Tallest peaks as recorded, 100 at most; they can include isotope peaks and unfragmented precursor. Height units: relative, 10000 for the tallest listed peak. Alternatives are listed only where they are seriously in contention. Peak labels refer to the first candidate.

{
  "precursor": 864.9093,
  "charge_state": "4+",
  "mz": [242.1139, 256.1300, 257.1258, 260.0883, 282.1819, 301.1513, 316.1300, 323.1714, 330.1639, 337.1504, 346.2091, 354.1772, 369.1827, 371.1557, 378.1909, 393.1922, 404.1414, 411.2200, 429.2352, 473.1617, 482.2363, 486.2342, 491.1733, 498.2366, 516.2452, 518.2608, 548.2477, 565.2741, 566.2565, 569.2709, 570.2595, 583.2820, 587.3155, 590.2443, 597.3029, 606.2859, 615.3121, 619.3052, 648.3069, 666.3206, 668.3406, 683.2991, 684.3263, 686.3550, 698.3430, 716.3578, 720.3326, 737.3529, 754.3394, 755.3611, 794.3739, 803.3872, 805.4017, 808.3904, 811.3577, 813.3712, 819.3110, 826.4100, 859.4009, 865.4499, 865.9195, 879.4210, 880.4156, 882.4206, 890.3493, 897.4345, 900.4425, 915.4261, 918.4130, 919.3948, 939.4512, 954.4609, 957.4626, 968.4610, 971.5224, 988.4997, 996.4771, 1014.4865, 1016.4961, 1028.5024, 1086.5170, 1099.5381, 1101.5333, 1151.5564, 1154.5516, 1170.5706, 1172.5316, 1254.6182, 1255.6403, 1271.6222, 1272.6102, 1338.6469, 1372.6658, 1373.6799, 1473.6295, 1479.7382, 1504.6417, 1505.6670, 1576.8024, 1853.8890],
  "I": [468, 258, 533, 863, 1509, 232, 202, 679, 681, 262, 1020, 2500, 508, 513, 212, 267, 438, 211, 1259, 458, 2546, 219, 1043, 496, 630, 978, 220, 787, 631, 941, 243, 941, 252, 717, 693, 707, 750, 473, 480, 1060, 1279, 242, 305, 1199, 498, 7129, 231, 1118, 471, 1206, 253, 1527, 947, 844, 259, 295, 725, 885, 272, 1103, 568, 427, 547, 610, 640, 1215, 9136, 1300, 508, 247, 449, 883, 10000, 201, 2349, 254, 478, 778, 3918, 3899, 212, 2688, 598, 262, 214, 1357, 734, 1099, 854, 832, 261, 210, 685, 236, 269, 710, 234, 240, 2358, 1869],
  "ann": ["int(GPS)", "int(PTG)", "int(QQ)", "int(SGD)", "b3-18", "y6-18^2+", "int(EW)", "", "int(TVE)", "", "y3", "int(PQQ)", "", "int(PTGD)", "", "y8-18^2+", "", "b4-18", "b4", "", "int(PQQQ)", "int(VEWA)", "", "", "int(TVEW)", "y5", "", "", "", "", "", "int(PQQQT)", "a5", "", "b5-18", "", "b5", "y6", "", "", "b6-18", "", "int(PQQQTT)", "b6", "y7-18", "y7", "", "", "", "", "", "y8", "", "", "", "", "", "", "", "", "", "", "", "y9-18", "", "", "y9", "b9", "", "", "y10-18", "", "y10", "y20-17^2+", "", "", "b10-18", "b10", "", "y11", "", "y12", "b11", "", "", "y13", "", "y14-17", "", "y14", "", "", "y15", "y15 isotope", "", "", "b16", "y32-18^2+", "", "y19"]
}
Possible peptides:
- VTVEWAN[Deamidated]GGVSGSSGDVPQQQTTAAAGPSPTGDAQK - 0.95
Formula: C144H226N42O57
Calculated mass: 3455.6077 Da
Protein match: fumarate reductase (NADH) (BJF96_g4313, A0AA44WKN3)
Residues: 493-528
Protein's organism: Verticillium dahliae
Precursor neutral mass: 3455.608 Da
Residues the ladder does not order: V1-E4, N7-G9, G12-D16, P18-Q21, G32-D33, A34-K36

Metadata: Species sampled: Verticillium dahliae JR2. Experimental condition: strain: JR2; material: mycelium; medium: potato dextrose medium; time: 5 days growth; extract: GFP-Trap pull-down eluate. The peptides come from proteins digested with trypsin. Recorded on Q Exactive HF. These are deconvoluted peaks, so an ion of higher charge, the precursor included, can appear at its 1+ m/z.